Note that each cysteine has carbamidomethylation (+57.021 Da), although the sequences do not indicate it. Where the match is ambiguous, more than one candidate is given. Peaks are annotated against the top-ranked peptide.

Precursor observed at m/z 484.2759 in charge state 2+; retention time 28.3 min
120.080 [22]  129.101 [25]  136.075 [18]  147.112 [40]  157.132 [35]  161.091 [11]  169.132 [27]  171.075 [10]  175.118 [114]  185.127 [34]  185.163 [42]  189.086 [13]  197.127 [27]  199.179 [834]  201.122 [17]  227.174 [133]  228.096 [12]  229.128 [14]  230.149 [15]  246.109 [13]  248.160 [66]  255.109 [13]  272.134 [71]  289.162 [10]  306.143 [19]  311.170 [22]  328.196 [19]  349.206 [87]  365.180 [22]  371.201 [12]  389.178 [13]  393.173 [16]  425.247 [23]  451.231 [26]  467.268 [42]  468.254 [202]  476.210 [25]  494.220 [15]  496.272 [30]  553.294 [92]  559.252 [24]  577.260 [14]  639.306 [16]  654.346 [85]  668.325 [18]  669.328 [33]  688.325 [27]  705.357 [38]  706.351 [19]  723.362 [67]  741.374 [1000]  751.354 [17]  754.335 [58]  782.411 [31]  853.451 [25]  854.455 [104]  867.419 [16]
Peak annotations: imm F 120.080; y1-H2O 129.101; y1 147.112; internal ST-CO 161.091; internal ST-H2O 171.075; internal ST 189.086; a2 199.179; internal IS 201.122; b2 227.174; internal STG-H2O 228.096; y2-H2O 230.149; internal STG 246.109; y2 248.160; internal TGF 306.143; y3 349.206; internal STGF 393.173; y4 496.272; y5 553.294; y6 654.346; y7-H2O 723.362; y7 741.374; y8 854.455
ID: LISTGFTTK
How sure: confident, 99%
Lower-ranked matches: none found
Modifications: none
Explained intensity: 70%
Cleavages seen: 8 of 8
From protein: Coronin-7 (pod-1, K8ESK9)
Taxon: Caenorhabditis elegans
Precursor neutral mass: 966.537 Da
Order not shown by the fragments: none

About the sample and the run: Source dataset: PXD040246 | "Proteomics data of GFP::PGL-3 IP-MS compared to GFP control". Origin (species): Caenorhabditis elegans. Sample conditions: material: embryos; treatment: heat stress (26 °C); extract: GFP-Trap immunoprecipitation. The proteins had been digested by trypsin. Fragment spectra were generated by HCD and measured on Orbitrap Exploris 480.